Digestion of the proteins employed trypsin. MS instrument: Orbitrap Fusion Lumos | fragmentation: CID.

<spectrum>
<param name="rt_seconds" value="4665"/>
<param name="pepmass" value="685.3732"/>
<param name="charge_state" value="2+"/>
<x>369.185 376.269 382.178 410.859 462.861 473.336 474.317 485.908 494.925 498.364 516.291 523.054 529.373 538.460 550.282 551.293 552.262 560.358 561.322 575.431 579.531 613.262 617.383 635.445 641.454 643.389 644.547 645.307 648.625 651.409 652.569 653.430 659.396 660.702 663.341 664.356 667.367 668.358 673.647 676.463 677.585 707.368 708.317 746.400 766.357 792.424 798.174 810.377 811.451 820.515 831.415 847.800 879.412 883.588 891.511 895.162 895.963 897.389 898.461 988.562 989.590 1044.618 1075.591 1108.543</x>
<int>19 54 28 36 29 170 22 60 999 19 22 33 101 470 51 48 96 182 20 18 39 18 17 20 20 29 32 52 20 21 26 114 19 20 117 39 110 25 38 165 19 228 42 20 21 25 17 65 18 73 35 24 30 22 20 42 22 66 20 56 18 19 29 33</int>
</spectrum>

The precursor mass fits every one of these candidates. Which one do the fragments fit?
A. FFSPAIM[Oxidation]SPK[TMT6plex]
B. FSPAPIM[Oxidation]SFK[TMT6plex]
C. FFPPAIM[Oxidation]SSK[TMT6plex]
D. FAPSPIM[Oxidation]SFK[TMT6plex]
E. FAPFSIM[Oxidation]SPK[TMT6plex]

Option A, FFSPAIM[Oxidation]SPK[TMT6plex].

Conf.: 99%
Interpreted peaks: 376.269 y(1); 382.178 b(3); 473.336 y(2); 550.282 b(5); 560.358 y(3); 643.389 y(4)-CH4SO; 663.341 b(6); 707.368 y(4); 810.377 b(7); 879.412 b(8)-H2O; 891.511 y(6); 897.389 b(8); 988.562 y(7); 1075.591 y(8)